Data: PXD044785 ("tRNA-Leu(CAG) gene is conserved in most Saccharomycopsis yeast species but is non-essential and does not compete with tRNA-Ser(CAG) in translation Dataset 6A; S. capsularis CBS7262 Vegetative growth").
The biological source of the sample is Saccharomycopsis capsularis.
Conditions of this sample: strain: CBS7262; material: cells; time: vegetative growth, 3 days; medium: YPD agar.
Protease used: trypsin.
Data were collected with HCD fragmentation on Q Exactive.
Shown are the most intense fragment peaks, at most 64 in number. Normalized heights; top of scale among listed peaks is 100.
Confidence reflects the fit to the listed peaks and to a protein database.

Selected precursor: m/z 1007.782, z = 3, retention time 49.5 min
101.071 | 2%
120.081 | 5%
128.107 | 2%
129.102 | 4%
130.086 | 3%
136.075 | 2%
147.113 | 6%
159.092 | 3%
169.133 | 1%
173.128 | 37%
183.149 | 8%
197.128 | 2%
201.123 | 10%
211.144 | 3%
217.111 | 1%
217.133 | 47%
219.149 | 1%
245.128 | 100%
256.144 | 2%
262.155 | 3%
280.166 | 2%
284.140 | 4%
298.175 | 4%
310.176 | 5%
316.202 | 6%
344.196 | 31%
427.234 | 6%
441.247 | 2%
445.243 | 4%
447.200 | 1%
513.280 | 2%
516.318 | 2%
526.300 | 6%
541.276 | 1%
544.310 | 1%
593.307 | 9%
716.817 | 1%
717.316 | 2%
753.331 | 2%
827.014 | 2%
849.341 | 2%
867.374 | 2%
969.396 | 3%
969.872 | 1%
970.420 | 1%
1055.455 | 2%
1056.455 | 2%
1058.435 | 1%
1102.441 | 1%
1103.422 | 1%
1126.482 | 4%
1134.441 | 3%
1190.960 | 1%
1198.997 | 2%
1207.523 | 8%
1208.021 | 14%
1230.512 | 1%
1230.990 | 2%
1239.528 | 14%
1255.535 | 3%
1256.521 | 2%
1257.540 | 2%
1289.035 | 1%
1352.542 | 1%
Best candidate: TVPFVPISGWNGDNMIEASTNC[+57.0215]PWYK and a potassium ion in place of a proton (+37.956 Da), position not fixed by the fragments - 0.90
Precursor neutral mass: 3020.324 Da
Peak identities:
m/z 120.081: imm(F)
m/z 129.102: y1-H2O
m/z 130.086: y1-NH3
m/z 136.075: imm(Y)
m/z 147.113: y1
m/z 159.092: imm(W)
m/z 173.128: a2
m/z 201.123: b2
m/z 280.166: b3-H2O
m/z 298.175: b3
m/z 310.176: y2
m/z 344.196: VPF internal
m/z 427.234: b4-H2O
m/z 441.247: PFVP internal
m/z 445.243: b4
m/z 447.200: PWY internal
m/z 516.318: a5
m/z 526.300: b5-H2O
m/z 541.276: PISGW internal
m/z 544.310: b5
m/z 593.307: y4
m/z 753.331: y5
m/z 867.374: y6
m/z 1055.455: y8
m/z 1056.455: y8 iso1
m/z 1126.482: y9
m/z 1134.441: y19 2+
m/z 1230.512: y21-H2O 2+
m/z 1230.990: y21-NH3 2+
m/z 1239.528: y21 2+
m/z 1255.535: y10
m/z 1289.035: y22 2+